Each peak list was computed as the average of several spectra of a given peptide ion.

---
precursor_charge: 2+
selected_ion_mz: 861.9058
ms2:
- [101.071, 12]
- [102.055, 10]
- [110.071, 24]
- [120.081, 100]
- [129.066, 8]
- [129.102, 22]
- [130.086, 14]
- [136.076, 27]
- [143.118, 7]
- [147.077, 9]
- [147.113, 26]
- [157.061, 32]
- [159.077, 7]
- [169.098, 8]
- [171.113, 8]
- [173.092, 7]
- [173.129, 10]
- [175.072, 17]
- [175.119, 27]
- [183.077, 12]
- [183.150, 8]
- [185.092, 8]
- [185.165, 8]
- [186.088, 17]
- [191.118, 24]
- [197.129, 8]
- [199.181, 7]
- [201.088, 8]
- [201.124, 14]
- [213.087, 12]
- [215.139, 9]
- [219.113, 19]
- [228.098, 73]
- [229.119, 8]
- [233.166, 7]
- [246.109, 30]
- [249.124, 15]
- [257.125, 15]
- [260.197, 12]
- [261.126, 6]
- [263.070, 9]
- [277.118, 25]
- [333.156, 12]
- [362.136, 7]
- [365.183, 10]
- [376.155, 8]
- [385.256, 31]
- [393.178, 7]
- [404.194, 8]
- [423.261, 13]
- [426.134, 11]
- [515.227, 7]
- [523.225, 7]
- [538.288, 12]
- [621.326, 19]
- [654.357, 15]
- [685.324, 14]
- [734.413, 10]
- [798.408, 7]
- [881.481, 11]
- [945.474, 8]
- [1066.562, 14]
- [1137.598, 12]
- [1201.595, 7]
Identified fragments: 101.071: imm Q | 102.055: imm E | 120.081: imm F | 129.066: internal-AG | 129.102: y_1-H2O | 130.086: y_1-NH3 | 136.076: imm Y | 147.077: a_2 | 147.113: y_1 | 157.061: b_2-H2O | 159.077: internal-SA | 173.092: internal-EA-CO | 175.072: b_2 | 183.077: internal-EA-H2O | 186.088: internal-GQ | 191.118: internal-AF-CO | 201.088: internal-EA | 219.113: internal-AF | 228.098: b_3-H2O | 246.109: b_3 | 249.124: internal-FE-CO | 257.125: internal-AGQ | 260.197: y_2 | 261.126: internal-IM(+15.99) | 263.070: internal-M(+15.99)D | 277.118: internal-FE | 333.156: internal-GQF | 365.183: a_4 | 376.155: internal-IM(+15.99)D | 393.178: b_4 | 404.194: internal-AGQF | 423.261: y_3 | 426.134: internal-M(+15.99)DY | 523.225: internal-FIM(+15.99)D | 538.288: y_4 | 621.326: y_5-CH4SO | 685.324: y_5 | 734.413: y_6-CH4SO | 798.408: y_6 | 881.481: y_7-CH4SO | 945.474: y_7 | 1066.562: y_9-CH4SO | 1137.598: y_10-CH4SO | 1201.595: y_10
Candidate sequences:
1) SSAFEAGQFIM(+15.99)DYLK	99%
Mods: oxidation on M11
Elemental formula: C78H115N17O25S
Monoisotopic mass: 1721.7971 Da
Share of listed intensity explained: 76%
Bonds covered: 11 of 14
Protein match: Molybdopterin synthase catalytic subunit (moaE, P30749)
Organism: Escherichia coli
Residues the ladder does not order: A6-Q8

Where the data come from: The origin of the sample is Escherichia coli. MS/MS fragmentation: HCD.